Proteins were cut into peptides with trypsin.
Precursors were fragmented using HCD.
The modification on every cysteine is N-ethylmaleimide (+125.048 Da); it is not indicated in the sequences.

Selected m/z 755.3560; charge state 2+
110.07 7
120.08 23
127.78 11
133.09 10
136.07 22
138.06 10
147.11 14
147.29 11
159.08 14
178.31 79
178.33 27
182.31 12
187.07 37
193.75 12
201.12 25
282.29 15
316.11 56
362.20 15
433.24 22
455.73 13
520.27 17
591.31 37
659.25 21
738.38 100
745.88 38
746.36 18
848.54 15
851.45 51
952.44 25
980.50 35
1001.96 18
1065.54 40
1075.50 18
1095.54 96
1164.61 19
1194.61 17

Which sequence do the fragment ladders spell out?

The neutral mass is 1508.697 Da for the 2+ precursor at m/z 755.3560.

y series | from C-terminus | start H2O + H+ (19.018):
y1 147.11: +128.09 = K
y? 362.20: +215.09 = a gap, perhaps N + T, or Q + S
y? 433.24: +71.04 = A
y? 520.27: +87.03 = S
y? 591.31: +71.04 = A
y? 738.38: +147.07 = F
y? 851.45: +113.07 = L/I
y? 980.50: +129.05 = E
y? 1095.54: +115.04 = D
y? 1194.61: +99.07 = V
The last y ion falls 315.09 short of MH+, which corresponds to a gap, perhaps C(+125.05) + S

b ions, from the N-terminus, starting at a proton (1.007):
b? 187.07: +186.06 = a gap, perhaps W, or A + D, or E + G
b? 316.11: +129.04 = E
b? 659.25: +343.14 = a gap (residues unknown)

Result: [186.06 Da]EVDELFASA[215.09 Da]K, incomplete where a mass is shown. I and L are not distinguished.

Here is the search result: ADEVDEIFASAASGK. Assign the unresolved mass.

186.06: AD, 186.064 by calculation
215.09: ASG, 215.091 by calculation
Its calculated mass is 1508.699 Da, and the precursor gives 1508.697.

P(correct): 0.99
Peak assignments:
- imm. F, 120.08
- y1, 147.11
- a2, 159.08
- b2, 187.07
- b3, 316.11
- y4, 362.20
- y5, 433.24
- y6, 520.27
- y7, 591.31
- b6, 659.25
- y8, 738.38
- p-H2O^2, 746.36
- y9, 851.45
- y10, 980.50
- y11, 1095.54
- y12, 1194.61